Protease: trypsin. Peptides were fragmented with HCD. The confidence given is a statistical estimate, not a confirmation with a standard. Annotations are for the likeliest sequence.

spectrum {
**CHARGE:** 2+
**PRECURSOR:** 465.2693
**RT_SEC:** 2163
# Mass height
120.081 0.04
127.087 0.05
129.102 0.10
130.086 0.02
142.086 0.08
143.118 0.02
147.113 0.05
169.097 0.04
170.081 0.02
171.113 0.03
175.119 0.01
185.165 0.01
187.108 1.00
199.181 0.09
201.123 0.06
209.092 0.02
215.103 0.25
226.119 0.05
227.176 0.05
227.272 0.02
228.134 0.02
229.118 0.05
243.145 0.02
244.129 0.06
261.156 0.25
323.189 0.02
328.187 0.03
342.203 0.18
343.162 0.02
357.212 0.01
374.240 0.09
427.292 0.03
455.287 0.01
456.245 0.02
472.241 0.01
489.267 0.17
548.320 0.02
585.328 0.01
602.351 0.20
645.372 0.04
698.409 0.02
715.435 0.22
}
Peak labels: 147.113 = y1; 261.156 = y2; 374.240 = y3; 489.267 = y4; 602.351 = y5; 715.435 = y6; 215.103 = b2; 328.187 = b3; 129.102 = y1-H2O; 130.086 = y1-NH3; 243.145 = y2-H2O; 244.129 = y2-NH3; 357.212 = y3-NH3; 472.241 = y4-NH3; 585.328 = y5-NH3; 698.409 = y6-NH3; 187.108 = a2; 199.181 = internal-LL-CO; 201.123 = internal-LD-CO; 227.176 = internal-LL; 228.134 = internal-IN; 229.118 = internal-LD; 342.203 = internal-LLD; 343.162 = internal-DIN; 455.287 = internal-LLDI; 456.245 = internal-LDIN
Likeliest peptide: DVLLDINK (confidence 0.99)
Chemical formula: C41H72N10O14
Precursor error: +1.2 ppm
Intensity explained: 86%
Bond coverage: 6 of 7
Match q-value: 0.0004
Residues the ladder does not order: D1-V2